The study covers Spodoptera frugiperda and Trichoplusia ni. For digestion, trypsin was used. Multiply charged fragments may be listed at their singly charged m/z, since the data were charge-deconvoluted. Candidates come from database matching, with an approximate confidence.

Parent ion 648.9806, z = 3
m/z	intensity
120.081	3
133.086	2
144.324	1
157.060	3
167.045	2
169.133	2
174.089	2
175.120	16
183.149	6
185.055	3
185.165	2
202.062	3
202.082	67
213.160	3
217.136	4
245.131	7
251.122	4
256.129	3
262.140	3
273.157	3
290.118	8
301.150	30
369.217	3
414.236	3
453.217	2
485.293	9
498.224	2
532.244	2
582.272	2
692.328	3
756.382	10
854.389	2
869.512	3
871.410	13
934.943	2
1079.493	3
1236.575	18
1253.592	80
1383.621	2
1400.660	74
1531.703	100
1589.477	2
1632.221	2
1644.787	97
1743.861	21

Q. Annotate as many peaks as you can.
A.
* 175.120 = y1 +R
* 756.382 = y5
* 871.410 = y6 +D
* 1253.592 = y10
* 1400.660 = y11 +F
* 1531.703 = y12 +M
* 1644.787 = y13 +L
* 1743.861 = y14 +V
* 202.082 = b2 +SN
* 301.150 = b3 +V
* 414.236 = b4 +L
* 854.389 = y6-NH3
* 1236.575 = y10-NH3
* 692.328 = y11-NH3^2
* 185.055 = b2-NH3
* 174.089 = a2
* 273.157 = a3
* 185.165 = internal VL-CO
* 213.160 = internal VL
* 217.136 = internal LM-CO
* 245.131 = internal LM
* 498.224 = internal PLGDD
* 582.272 = internal DFRY
* 120.081 = imm. F

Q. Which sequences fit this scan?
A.
#1 SNVLMFPLGDDFRYDR: almost certain, 99%

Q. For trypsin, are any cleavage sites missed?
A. 1; cleavage was missed after R13.

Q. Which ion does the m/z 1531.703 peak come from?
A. m/z 1531.703 is labelled y12, which refers to the last 12 residues (MFPLGDDFRYDR), charge 1+.

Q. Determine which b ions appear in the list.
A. b2, b3 and b4.

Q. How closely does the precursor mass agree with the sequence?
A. The calculated m/z equals 648.9806; accordingly, the error equals 0.0 ppm.